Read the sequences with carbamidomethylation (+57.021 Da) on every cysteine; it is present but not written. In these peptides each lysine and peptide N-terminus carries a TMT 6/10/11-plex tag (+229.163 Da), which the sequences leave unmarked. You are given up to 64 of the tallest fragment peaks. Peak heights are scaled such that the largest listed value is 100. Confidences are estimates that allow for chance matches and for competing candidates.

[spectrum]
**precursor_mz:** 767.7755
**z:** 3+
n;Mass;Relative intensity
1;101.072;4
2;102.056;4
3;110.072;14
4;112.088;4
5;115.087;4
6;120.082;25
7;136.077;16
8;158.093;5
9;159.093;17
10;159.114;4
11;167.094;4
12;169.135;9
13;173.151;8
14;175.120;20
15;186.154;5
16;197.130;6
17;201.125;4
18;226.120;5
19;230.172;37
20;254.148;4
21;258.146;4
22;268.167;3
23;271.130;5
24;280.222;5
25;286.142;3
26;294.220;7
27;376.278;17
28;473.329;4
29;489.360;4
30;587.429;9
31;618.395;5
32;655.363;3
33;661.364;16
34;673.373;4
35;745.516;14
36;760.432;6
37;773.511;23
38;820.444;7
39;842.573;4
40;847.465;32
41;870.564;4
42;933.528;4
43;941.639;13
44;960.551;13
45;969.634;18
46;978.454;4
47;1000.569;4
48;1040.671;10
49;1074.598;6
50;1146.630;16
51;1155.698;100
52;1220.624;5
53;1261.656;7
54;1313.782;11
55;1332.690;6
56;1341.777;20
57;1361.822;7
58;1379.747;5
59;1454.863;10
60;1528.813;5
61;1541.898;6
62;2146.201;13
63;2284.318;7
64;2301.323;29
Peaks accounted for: 175.120 is y1 +R, 661.364 is y7, 760.432 is y8 +V, 847.465 is y9 +S, 960.551 is y10 +I, 1146.630 is y11 +W, 1261.656 is y12 +D, 1332.690 is y13 +A, 1528.813 is y15 +PV, 587.429 is b1 +K, 294.220 is b1 2+, 773.511 is b2 +W, 870.564 is b3 +P, 969.634 is b4 +V, 1040.671 is b5 +A, 1155.698 is b6 +D, 1341.777 is b7 +W, 1454.863 is b8 +I, 1541.898 is b9 +S, 158.093 is y1-NH3, 745.516 is a2, 842.573 is a3, 941.639 is a4, 1313.782 is a7, 2301.323 is p, 169.135 is int. PV-CO, 197.130 is int. PV, 201.125 is int. IS, 268.167 is int. PVA, 286.142 is int. VAD, 112.088 is R-NH3 immonium, 159.093 is W immonium, 230.172 is cleaved tag
Peptide matches:
* KWPVADWISVGSAISAR | confident
Modified residues: only the fixed ones; Organism: Cupriavidus necator; Order not fixed by the main ion series: G11-A16

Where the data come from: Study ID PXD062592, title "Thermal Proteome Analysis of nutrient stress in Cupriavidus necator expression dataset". Species: Cupriavidus necator H16. Recorded for this sample: strain: H16; material: cells. Protease: trypsin. MS instrument: Q Exactive. The software merged each recognised isotope cluster into one peak at charge 1.